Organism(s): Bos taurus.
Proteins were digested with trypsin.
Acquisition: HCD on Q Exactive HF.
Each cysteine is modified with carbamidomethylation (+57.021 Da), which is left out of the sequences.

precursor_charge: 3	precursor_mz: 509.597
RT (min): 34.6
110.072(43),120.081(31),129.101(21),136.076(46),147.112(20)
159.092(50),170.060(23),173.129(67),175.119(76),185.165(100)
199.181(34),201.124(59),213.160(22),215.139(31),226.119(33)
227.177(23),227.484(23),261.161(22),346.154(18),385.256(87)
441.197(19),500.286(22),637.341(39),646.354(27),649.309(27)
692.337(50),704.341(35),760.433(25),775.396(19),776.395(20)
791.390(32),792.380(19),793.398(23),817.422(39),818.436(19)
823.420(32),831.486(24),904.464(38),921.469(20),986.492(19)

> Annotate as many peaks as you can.
175.12 is y1 +R | 385.26 is y3 +PI | 500.29 is y4 +D | 637.34 is y5 +H | 823.42 is y6 +W | 986.49 is y7 +Y | 213.16 is b2 +LV | 649.31 is y10-NH3++ | 185.17 is a2 | 110.07 is imm H | 136.08 is imm Y | 159.09 is imm W

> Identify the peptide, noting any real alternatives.
LVQAEYWHDPIR - 0.99

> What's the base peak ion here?
m/z 185.165 is due to a2, that is, the first 2 residues (LV), charge 1+, minus CO.